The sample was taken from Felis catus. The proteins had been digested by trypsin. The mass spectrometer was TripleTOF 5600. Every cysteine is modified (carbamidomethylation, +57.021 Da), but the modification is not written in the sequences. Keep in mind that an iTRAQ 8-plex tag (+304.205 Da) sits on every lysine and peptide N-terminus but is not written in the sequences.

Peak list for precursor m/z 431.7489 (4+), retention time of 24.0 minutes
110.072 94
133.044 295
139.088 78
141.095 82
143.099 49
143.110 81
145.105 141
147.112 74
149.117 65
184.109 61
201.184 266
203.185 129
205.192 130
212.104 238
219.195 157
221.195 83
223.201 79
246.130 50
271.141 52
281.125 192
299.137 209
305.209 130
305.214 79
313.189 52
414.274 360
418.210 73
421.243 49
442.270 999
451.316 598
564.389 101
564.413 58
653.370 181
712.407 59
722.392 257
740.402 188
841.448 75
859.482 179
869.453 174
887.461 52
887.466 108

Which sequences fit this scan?
HPNSFICLK
Reliability: secure, 99%

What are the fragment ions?
b1 at 442.270 | y1 at 451.316 | a1 at 414.274 | C(cam) immonium at 133.044 | b4-H2O at 722.392 | internal PN at 212.104 | internal PNS at 299.137 | internal PNS-H2O at 281.125 | b4 at 740.402 | b3 at 653.370 | b5-H2O at 869.453 | b5 at 887.466 | H immonium at 110.072 | whole tag at 305.214 | internal PN-CO at 184.109 | a4 at 712.407 | y2 at 564.413

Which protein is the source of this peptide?
Mimecan (OGN, A0ABI7X2D5), residues 282 to 290.

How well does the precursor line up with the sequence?
Calc. m/z 431.7498, error -2.1 ppm.